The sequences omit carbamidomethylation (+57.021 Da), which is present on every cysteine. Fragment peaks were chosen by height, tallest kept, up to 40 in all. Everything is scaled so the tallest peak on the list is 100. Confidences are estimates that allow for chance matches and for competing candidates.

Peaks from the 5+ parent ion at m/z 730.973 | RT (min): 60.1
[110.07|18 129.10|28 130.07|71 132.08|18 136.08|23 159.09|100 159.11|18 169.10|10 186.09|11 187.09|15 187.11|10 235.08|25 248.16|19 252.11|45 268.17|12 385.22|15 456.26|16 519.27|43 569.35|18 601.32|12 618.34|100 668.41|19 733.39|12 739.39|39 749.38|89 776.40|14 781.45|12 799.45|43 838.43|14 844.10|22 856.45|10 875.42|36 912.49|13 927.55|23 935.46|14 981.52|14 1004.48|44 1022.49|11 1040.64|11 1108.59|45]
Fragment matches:
| m/z | ion |
|---|---|
| 159.09 | immonium W |
| 618.34 | b6 |
| 749.38 | b7 |
| 1108.59 | y20(2+) |
| 252.11 | b2 |
| 1004.48 | b9-18 |
| 799.45 | y7 |
| 519.27 | b5 |
| 739.39 | y20(3+) |
| 129.10 | y1-18 |
| 235.08 | b2-17 |
| 927.55 | y8 |
| 136.08 | immonium Y |
| 844.10 | y23(3+) |
| 668.41 | y6 |
| 248.16 | y2 |
| 110.07 | immonium H |
| 569.35 | y5 |
| 159.11 | internal SV-28 |
| 456.26 | y4 |
| 385.22 | y3 |
| 935.46 | b8 |
| 912.49 | y16(2+) |
| 268.17 | internal PAV |
| 601.32 | b6-17 |
| 781.45 | y7-18 |
| 1022.49 | b9 |
| 1040.64 | y9 |
| 186.09 | internal AN |
| 187.11 | internal SV |
| 169.10 | internal PA |
Suggested sequence: NHPAVVMWSVANEPASHLESAGYYLKMVIAHTK
ID confidence: almost certain, 99%
Other contenders: none in contention
Elemental formula: C165H252N44O46S2; Monoisotopic mass: 3649.8174 Da; Matched intensity: 82%; Backbone bonds with an ion: 17 of 32; Organism: Homo sapiens; Residues whose order the peaks leave open: N1-H2, P3-V5, A11-E13, P14-H17, L18-Y24, T32-K33

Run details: Sample from Homo sapiens. enzyme=trypsin. Fragmented using HCD.